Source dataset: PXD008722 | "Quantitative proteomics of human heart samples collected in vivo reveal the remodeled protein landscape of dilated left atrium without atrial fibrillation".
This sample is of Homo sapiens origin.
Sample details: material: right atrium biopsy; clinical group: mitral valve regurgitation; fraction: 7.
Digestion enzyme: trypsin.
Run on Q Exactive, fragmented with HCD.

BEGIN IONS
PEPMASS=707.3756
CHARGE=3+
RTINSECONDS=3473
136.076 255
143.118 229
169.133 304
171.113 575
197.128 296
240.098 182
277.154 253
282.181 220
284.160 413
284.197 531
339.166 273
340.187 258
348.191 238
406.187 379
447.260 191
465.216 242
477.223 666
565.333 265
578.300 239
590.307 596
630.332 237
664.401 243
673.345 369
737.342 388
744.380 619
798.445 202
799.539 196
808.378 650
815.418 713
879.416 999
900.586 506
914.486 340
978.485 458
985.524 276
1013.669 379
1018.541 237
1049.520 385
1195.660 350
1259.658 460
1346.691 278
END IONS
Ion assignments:
- y3, 406.187
- y4, 477.223
- y5, 590.307
- y6, 737.342
- y7, 808.378
- y8, 879.416
- y9, 978.485
- y10, 1049.520
- y12, 1259.658
- y12 2+, 630.332
- y13, 1346.691
- b2, 171.113
- b3, 284.197
- b4, 447.260
- b5, 578.300
- y6-CH4SO, 673.345
- y7-CH4SO, 744.380
- y8-CH4SO, 815.418
- y9-CH4SO, 914.486
- y10-CH4SO, 985.524
- y12-CH4SO, 1195.660
- a2, 143.118
- int(PV-CO), 169.133
- int(PV), 197.128
- int(IY), 277.154
- int(PLA), 282.181
- int(PVS), 284.160
- int(AIY), 348.191
- int(PVSPLA), 565.333
- Imm-Y, 136.076
Proposed sequence: VAIYMPVSPLAVAAM(ox)LAC(cam)AR 0.99
Modified residues: oxidation on M15 and carbamidomethylation on C18 | Theoretical neutral mass: 2119.0992 Da | Precursor mass error: +2.7 ppm | Bonds covered: 14 of 19 | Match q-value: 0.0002 | Protein: Acetyl-coenzyme A synthetase 2-like, mitochondrial (ACSS1, Q9NUB1) | Order not fixed by the main ion series: V1-A2, P6-V7, P9-L10, C18-R20